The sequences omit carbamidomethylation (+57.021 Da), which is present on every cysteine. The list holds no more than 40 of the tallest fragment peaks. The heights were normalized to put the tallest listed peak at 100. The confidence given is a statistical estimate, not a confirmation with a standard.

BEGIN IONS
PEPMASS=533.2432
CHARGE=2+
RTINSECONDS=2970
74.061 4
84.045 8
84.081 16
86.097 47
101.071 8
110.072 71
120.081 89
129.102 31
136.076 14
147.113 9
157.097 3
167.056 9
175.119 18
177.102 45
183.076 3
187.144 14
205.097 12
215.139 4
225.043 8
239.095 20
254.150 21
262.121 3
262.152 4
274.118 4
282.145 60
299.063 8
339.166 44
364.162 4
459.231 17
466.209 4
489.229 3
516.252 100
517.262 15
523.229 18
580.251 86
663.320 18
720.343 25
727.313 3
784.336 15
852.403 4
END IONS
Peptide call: (-17.03)-QAVGFGGGM(+15.99)SR 0.99
Chemical formula: C44H68N14O15S
Precursor mass error: +0.9 ppm
Cleavages seen: 8 of 10
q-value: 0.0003
Taxon: Dreissena polymorpha
Neutral mass: 1064.472 Da
Peaks accounted for: y1 at 175.119, y2 at 262.152, y4 at 466.209, y5 at 523.229, y5++ at 262.121, y6 at 580.251, y7 at 727.313, y7++ at 364.162, y8 at 784.336, b2 at 183.076, b3 at 282.145, b4 at 339.166, y5-CH4SO at 459.231, y6-CH4SO at 516.252, y7-CH4SO at 663.320, y8-CH4SO at 720.343, a1 at 84.045, a3 at 254.150, internal VG-CO at 129.102, internal VG at 157.097, internal GF-CO at 177.102, internal GF at 205.097, immonium Q at 101.071, immonium F at 120.081

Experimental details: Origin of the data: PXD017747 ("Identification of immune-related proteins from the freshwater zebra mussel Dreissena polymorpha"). The material is from Dreissena polymorpha. Digestion enzyme: trypsin. The mass spectrometer used for acquisition was Q Exactive HF.